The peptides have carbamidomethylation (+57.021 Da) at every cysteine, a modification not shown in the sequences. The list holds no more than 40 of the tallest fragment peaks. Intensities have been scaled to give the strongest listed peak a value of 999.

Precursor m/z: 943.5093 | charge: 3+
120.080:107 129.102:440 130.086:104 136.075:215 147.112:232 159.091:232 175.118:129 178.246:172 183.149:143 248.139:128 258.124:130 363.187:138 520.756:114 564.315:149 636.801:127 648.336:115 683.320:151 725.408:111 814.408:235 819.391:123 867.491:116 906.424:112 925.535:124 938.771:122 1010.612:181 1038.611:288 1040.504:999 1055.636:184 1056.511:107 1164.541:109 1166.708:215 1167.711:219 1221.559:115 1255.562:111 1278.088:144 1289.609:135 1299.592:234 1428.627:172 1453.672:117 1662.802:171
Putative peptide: [Delta:H(2)C(2)]-RFPNAIVTIKPINGGESFNVWVSEK (less likely, 30%) or something unlisted (more likely than not, 70%)
Measured neutral mass: 2827.506 Da
Identified fragments: 120.080 (imm. F); 129.102 (y1-H2O); 130.086 (y1-NH3); 147.112 (y1); 159.091 (imm. W); 363.187 (y3); 648.336 (y5); 725.408 (b6); 867.491 (b16 2+); 925.535 (b8); 1010.612 (a9); 1038.611 (b9); 1166.708 (b10); 1167.711 (b10 13C); 1662.802 (y15)

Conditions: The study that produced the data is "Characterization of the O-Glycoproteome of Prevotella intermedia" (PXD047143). The specimen is from Prevotella intermedia ATCC 25611 = DSM 20706. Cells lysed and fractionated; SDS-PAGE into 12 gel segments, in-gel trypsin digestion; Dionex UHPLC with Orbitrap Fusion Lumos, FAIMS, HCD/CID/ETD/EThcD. Recorded for this sample: strain: ATCC 25611. The protein sample was treated with trypsin for digestion. The mass spectrometer used for acquisition was Orbitrap Fusion Lumos.